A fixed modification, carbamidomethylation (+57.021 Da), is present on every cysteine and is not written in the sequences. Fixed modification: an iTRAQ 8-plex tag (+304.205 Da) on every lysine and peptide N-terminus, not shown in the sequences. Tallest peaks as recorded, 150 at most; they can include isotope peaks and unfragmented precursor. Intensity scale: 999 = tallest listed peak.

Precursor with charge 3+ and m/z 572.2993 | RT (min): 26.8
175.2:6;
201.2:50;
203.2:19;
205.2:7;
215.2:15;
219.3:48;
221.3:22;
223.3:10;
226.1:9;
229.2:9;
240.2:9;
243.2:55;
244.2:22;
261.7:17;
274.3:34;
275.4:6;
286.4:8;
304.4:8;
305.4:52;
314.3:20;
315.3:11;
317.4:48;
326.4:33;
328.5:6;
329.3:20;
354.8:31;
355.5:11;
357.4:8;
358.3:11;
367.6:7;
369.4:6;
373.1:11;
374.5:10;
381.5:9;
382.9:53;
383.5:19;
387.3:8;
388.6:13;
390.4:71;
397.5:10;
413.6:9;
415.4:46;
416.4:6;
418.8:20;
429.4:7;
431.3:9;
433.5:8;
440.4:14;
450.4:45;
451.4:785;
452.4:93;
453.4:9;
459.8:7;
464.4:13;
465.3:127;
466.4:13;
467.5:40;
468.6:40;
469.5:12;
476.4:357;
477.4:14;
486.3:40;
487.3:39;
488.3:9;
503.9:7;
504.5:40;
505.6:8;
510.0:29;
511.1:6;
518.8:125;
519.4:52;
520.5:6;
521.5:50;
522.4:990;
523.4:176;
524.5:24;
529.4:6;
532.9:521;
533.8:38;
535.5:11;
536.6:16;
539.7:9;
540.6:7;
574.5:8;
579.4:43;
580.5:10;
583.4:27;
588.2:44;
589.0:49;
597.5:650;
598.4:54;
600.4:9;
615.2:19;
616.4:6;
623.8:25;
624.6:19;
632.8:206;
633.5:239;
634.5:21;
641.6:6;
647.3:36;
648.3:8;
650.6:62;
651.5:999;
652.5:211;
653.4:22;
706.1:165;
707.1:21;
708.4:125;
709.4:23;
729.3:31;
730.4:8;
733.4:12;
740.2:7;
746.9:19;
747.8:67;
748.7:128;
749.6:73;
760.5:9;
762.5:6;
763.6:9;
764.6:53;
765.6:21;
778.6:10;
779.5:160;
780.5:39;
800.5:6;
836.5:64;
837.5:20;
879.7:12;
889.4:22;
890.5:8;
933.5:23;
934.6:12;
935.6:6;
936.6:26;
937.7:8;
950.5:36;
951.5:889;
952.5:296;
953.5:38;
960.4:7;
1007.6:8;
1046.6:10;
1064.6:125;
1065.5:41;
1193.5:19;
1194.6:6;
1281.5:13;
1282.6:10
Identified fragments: 451.4 is y_1+ +K; 522.4 is y_2+ +A; 651.5 is y_3+ +E; 764.6 is y_4+ +I; 382.9 is y_4++; 936.6 is y_6+ +GD; 465.3 is b_1+ +C; 579.4 is b_2+ +N; 708.4 is b_3+ +E; 779.5 is b_4+ +A; 836.5 is b_5+ +G; 418.8 is b_5++; 951.5 is b_6+ +D; 476.4 is b_6++; 1064.6 is b_7+ +I; 532.9 is b_7++; 597.5 is b_8++ +E; 632.8 is b_9++ +A; 933.5 is b_6-H2O+; 452.4 is y_1+ isotope; 466.4 is b_1+ isotope; 523.4 is y_2+ isotope; 580.5 is b_2+ isotope; 652.5 is y_3+ isotope; 709.4 is b_3+ isotope; 765.6 is y_4+ isotope; 780.5 is b_4+ isotope; 837.5 is b_5+ isotope; 934.6 is b_6-H2O+ isotope; 937.7 is y_6+ isotope; 952.5 is b_6+ isotope; 1065.5 is b_7+ isotope
Proposed peptide: CNEAGDIEAK
Assignment confidence: 99%
Modified residues: only the fixed ones
Elemental formula: C57[13C]14H119N19[15N]2O25S
Theoretical neutral mass: 1713.8817 Da
Bonds covered: 9 of 9
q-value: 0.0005
Observed mass: 1713.876 Da
Order not shown by the fragments: none

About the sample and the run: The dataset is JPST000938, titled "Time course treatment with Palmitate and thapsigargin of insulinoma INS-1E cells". Sample organism: Rattus rattus. Recorded for this sample: material: INS-1E insulinoma cells; strain: INS-1E. The protease used was trypsin. MS instrument: LTQ Orbitrap Velos | fragmentation: CID. MS2 resolution: low (0.5 m/z tolerance).